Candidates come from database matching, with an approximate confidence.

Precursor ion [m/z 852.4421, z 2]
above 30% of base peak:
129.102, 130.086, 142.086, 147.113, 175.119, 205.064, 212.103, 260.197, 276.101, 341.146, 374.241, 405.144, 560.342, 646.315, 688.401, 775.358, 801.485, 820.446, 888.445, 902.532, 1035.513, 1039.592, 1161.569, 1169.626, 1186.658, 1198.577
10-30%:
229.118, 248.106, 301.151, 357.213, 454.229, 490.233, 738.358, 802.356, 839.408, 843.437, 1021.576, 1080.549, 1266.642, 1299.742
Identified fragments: 902.532 (y_7), 820.446 (parent-CH4SO++), 1186.658 (y_9), 405.144 (b_4), 1039.592 (y_8), 205.064 (b_2), 276.101 (b_3), 129.102 (y_1-H2O), 147.113 (y_1), 341.146 (b_4-CH4SO), 374.241 (y_3), 560.342 (y_4), 688.401 (y_5), 801.485 (y_6), 212.103 (b_3-CH4SO), 260.197 (y_2), 1169.626 (y_9-NH3), 130.086 (y_1-NH3), 843.437 (parent-H2O++), 1080.549 (b_10-CH4SO), 1299.742 (y_10), 357.213 (y_3-NH3), 248.106 (a_3), 802.356 (b_7), 1266.642 (b_11-CH4SO), 839.408 (b_8-CH4SO), 454.229 (b_5-CH4SO), 1021.576 (y_8-H2O), 301.151 (internal K(cm)N), 738.358 (b_7-CH4SO)
Proposed sequence: M(ox)GAEIFHTLQK(cm)NLK (confidence 0.75)
Measured neutral mass: 1702.870 Da

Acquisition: The sample was prepared from Prevotella intermedia ATCC 25611 = DSM 20706. Digestion was done with trypsin. Mass spectrometer used: Orbitrap Fusion Lumos.